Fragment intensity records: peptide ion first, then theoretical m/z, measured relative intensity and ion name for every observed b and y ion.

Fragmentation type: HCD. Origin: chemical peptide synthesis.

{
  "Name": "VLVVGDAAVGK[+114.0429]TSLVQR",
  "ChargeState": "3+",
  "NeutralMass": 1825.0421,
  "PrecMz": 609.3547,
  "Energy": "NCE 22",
  "mzs": [807.452,757.918,708.384,213.160,312.228,1002.569,863.994,411.297,703.410,602.362,679.873,1101.637,303.178,402.246,501.788,175.119,515.330,551.322,586.841,622.359,824.488,945.548,1172.675,725.419],
  "intensities": [100,67,42,36,19,11,8,5,5,4,4,4,3,3,3,2,2,2,2,2,2,2,2,1],
  "annotation": ["y15++","y14++","y13++","b2","b3","y8","y16++","b4","y6","y5","y12++","y9","y2","y3","y8++","y1","y4","y9++","y10++","y11++","b9","y7","y10","b8"]
}

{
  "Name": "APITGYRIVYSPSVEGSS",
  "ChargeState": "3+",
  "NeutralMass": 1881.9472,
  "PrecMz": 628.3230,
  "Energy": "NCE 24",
  "mzs": [703.377,845.944,817.433,106.050,193.082,752.912,169.097,611.335,379.146,282.181,1221.663,250.103,486.287,889.460,971.567,383.229,1134.631,567.819,659.861,662.299,380.211,436.753,872.499],
  "intensities": [100,81,74,68,65,52,42,39,35,29,26,23,23,23,23,19,19,13,10,10,6,6,6],
  "annotation": ["b13++","b16++","b15++","y1","y2","b14++","b2","b11++","y4","b3","b11","y3","b9++","b17++","b9","b4","b10","b10++","b12++","y7","b7++","b8++","b8"]
}

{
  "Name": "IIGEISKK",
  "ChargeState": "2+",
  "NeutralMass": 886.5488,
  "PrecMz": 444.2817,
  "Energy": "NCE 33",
  "mzs": [661.388,774.472,362.240,475.324,227.175,275.208,147.113,387.740,604.366,413.239,284.197],
  "intensities": [100,29,20,15,12,11,7,5,4,3,2],
  "annotation": ["y6","y7","y3","y4","b2","y2","y1","y7++","y5","b4","b3"]
}

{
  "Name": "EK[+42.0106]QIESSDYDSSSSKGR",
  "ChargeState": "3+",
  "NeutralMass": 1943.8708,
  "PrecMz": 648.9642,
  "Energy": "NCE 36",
  "mzs": [708.363,823.390,986.454,621.331,300.155,638.276,534.299,1275.545,1101.481,493.731,594.760,1188.513,232.140,551.244,702.797,1404.587,428.214,447.267,354.685,175.119,360.235,412.199,224.137,759.339,541.298,311.169],
  "intensities": [100,89,49,42,36,36,32,32,26,23,23,23,19,18,18,18,15,14,12,10,10,10,8,8,4,2],
  "annotation": ["y7","y8","y9","y6","b2","y12++","y5","y12","y10","y9++","y11++","y11","y2","y10++","y13++","y13","b3","y4","y7++","y1","y3","y8++","y4++","y14++","b4","y6++"]
}